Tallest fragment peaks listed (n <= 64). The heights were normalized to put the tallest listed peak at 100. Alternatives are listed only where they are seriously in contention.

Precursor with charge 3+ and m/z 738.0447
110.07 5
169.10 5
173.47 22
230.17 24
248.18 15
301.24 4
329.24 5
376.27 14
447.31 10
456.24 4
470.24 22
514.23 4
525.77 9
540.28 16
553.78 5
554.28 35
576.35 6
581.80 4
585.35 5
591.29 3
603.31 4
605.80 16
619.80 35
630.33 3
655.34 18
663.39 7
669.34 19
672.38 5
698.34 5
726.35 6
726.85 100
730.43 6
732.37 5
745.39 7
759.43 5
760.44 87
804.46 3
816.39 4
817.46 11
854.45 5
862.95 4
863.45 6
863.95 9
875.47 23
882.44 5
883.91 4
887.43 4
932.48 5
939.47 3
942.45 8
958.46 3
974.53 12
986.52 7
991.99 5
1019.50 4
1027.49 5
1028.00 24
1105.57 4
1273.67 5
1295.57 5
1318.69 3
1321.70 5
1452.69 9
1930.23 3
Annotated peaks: 376.27 = y1 +K(tmt) | 447.31 = y2 +A | 576.35 = y3 +E | 663.39 = y4 +S | 760.44 = y5 +P | 875.47 = y6 +D | 974.53 = y7 +V | 1105.57 = y8 +M | 1273.67 = y10 +PA | 942.45 = y15++ | 329.24 = b1 +(tmt)-V | 585.35 = b4 +GAQ | 745.39 = b5 +C(cam) | 939.47 = b6 +H(cam) | 470.24 = b6++ | 554.28 = b8++ +PA | 619.80 = b9++ +M | 669.34 = b10++ +V | 1452.69 = b11 +D | 726.85 = b11++ | 1019.50 = b7-NH3 | 301.24 = a1 | 732.37 = parent-NH3+++ | 169.10 = int. PA | 514.23 = int. PAMVD | 110.07 = Imm-H | 230.17 = whole tag
Best hit: (tmt)-VGAQC(cam)H(cam)PAMVDPSEAK(tmt) (0.90)
Theoretical neutral mass: 2211.1182 Da; Precursor error: -2.7 ppm; Share of listed intensity explained: 64%; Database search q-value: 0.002; From protein: Dienelactone hydrolase domain-containing protein (CTHT_0013300, G0S1E4); Protein positions: 252-267; Order taken from the database: G2-Q4, P7-A8

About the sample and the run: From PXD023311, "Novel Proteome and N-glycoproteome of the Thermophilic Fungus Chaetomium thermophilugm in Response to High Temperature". The sample was prepared from Thermochaetoides thermophila. The digestion used trypsin. The fragmentation method was HCD, and the measurements were made on Q Exactive Plus.